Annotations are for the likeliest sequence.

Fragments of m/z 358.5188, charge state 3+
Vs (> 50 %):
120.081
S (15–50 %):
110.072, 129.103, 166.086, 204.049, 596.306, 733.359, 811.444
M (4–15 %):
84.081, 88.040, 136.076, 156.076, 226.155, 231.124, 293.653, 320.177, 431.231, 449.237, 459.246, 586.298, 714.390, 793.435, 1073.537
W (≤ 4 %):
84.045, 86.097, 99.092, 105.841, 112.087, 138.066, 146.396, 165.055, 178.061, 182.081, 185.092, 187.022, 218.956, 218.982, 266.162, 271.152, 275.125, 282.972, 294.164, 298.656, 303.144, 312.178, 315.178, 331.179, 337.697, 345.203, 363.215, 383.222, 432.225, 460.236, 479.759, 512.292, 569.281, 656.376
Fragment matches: y1+ +F 166.086; y2+ +H 303.144; y3+ +R 459.246; y4+ +H 596.306; y4++ 298.656; y5+ +H 733.359; y6++ +K 431.231; y7++ +P 479.759; y7+++ 320.177; b4-H2O+ 460.236; a1+ 88.040; a2+ 185.092; precursor+ 1073.537; int. PK 226.155; int. KH 266.162; int. HH 275.125; int. PKH 363.215; int. PKHHR 656.376; int. PKHHRH 793.435; immonium K-NH3 84.081; immonium H 110.072; immonium R-NH3 112.087; immonium F 120.081
Best candidate: DPKHHRHF
Confidence: 99%
Other contenders: nothing close
Molecular formula: C48H68N18O11
Calculated mass: 1072.5315 Da
Precursor error: +2.9 ppm
Explained intensity: 61%
Bonds covered: 7 of 7
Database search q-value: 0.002
Protein match: Vigilin (HDLBP, Q00341)
Location: 808-815
Precursor neutral mass: 1072.535 Da
Residues the ladder does not order: none

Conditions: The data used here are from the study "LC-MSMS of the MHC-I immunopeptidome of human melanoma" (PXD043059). The material is from Homo sapiens. The sample: extract: MHC class I immunoprecipitated peptides. No protease digestion was performed before the peptides were measured. Tandem mass spectra were obtained on orbitrap.